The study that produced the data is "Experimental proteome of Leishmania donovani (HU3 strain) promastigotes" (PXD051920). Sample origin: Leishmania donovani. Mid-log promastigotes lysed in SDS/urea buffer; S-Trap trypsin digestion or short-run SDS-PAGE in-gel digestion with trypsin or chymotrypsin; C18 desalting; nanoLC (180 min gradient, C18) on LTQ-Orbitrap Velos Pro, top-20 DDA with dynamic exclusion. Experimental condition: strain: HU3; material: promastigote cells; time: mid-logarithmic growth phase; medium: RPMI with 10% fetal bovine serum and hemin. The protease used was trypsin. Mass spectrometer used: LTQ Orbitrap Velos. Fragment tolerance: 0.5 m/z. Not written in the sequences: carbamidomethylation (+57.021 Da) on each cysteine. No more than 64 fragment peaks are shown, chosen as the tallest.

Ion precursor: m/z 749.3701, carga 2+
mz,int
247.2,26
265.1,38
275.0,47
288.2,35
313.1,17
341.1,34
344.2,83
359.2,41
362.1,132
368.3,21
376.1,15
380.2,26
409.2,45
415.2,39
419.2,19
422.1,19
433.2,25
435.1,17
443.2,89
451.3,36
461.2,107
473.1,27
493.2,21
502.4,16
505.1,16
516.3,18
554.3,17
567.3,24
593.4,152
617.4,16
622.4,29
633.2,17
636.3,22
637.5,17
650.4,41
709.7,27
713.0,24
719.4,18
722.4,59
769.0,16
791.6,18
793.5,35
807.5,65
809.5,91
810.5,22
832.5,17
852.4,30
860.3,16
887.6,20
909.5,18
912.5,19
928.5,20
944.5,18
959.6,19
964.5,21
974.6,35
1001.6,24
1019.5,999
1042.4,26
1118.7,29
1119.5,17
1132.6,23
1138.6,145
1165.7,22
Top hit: EYSVPLSEPSYAR (confidence 0.99)
Modifications: none | Theoretical neutral mass: 1496.7147 Da | Cleavages seen: 6 of 12 | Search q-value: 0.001 | Precursor neutral mass: 1496.726 Da | Order not shown by the fragments: E1-S3, P5-L6, P9-S10, Y11-R13
What each peak is: y3 at 409.2 | y5 at 593.4 | y6 at 722.4 | y7 at 809.5 | y9 at 1019.5 | y10 at 1118.7 | b3 at 380.2 | y9-H2O at 1001.6 | b3-H2O at 362.1 | b4-H2O at 461.2 | b8-H2O at 887.6 | a2 at 265.1 | a4 at 451.3 | a9 at 974.6 | y7 M+1 at 810.5 | y10 M+1 at 1119.5